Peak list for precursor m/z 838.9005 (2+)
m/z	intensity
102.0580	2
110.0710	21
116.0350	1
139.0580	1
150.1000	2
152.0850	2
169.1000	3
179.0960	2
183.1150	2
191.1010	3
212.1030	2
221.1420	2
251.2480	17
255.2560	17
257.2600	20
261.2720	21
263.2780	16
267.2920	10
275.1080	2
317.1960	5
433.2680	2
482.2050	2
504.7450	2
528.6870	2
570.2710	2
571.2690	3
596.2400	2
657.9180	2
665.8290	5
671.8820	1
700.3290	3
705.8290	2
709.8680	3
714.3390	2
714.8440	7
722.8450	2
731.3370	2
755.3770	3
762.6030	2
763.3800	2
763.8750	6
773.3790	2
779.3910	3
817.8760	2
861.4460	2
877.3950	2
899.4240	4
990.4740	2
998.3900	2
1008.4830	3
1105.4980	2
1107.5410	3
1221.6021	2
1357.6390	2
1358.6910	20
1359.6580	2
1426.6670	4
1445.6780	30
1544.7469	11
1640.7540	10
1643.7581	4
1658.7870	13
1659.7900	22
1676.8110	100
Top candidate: (tmtpro)-QETDTEVNHSVN, 0.99
Elemental formula: C62[13C]7H110N18[15N]2O28 | Theoretical neutral mass: 1675.7974 Da | Precursor error: -6.5 ppm | Backbone bonds with an ion: 7 of 11 | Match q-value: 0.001 | Protein match: Condensin complex subunit 2 (Ncaph, A0A9J7JTW2) | Residues: 654-665 | Cleavage: one end was not made by the enzyme | Stretches of unproven order: E2-D4, T5-E6, H9-S10
Matched peaks:
* 570.2710 = y5
* 899.4240 = y8
* 433.2680 = b1
* 1008.4830 = b6
* 1107.5410 = b7
* 1221.6021 = b8
* 1445.6780 = b10
* 1544.7469 = b11
* 116.0350 = y1-NH3
* 990.4740 = b6-H2O
* 714.3390 = b10-H2O²⁺
* 714.8440 = b10-NH3²⁺
* 763.8750 = b11-H2O²⁺
* 1676.8110 = prec
* 110.0710 = imm(H)

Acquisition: The biological source of the sample is Cricetulus griseus. enzyme=trypsin. Acquired on timsTOF Pro.